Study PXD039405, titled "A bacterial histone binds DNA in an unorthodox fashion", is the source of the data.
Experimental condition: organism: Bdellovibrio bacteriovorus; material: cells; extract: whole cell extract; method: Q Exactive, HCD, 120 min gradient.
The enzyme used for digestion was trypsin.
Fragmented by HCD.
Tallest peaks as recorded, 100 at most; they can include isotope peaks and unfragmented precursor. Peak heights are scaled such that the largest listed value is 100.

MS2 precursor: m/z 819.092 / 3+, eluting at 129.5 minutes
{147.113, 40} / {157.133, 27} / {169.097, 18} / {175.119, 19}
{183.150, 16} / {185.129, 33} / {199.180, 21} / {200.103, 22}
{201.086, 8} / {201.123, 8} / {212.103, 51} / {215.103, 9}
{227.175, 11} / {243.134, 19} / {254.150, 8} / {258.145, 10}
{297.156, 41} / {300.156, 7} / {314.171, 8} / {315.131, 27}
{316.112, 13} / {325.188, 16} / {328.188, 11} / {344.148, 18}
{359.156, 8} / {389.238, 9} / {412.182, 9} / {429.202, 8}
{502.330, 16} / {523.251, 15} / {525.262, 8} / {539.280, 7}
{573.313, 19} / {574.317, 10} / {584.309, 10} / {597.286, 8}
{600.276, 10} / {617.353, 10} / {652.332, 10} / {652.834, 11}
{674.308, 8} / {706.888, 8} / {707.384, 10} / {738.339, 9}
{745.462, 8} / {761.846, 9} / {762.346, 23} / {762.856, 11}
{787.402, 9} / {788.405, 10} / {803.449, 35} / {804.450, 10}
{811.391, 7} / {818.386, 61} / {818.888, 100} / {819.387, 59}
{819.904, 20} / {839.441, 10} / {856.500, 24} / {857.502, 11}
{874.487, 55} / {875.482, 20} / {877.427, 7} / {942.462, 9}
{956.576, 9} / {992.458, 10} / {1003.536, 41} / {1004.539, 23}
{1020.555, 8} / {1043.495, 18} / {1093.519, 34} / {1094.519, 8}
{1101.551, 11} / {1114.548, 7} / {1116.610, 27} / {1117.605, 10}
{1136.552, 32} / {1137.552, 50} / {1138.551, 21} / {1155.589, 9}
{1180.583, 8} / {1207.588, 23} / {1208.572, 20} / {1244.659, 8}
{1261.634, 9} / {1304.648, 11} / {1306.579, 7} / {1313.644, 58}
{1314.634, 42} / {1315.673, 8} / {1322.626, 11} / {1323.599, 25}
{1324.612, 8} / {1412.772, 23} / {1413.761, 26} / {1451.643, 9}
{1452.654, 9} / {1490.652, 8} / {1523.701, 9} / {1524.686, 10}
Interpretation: AQDVGLTGAETPAQLEASVDLLEK
Match confidence: 0.99
Alternative assignments: n/a
Elemental formula: C105H175N27O40 | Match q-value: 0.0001 | Organism: Bdellovibrio bacteriovorus | Observed mass: 2454.254 Da
Marked peaks: {"147.113": "y1", "200.103": "b2", "258.145": "y2-H2O", "297.156": "int. PAQ", "314.171": "int. LEA", "315.131": "b3", "328.188": "int. VDL", "359.156": "int. TGAE", "389.238": "y3", "502.330": "y4", "539.280": "int. PAQLE", "584.309": "b6", "617.353": "y5", "706.888": "y13^2", "707.384": "y13^2 13C", "803.449": "y7", "804.450": "y7 13C", "874.487": "y8", "942.462": "b10", "1003.536": "y9", "1004.539": "y9 13C", "1043.495": "b11", "1116.610": "y10", "1117.605": "y10 13C", "1244.659": "y11", "1322.626": "b14-NH3", "1412.772": "y13"}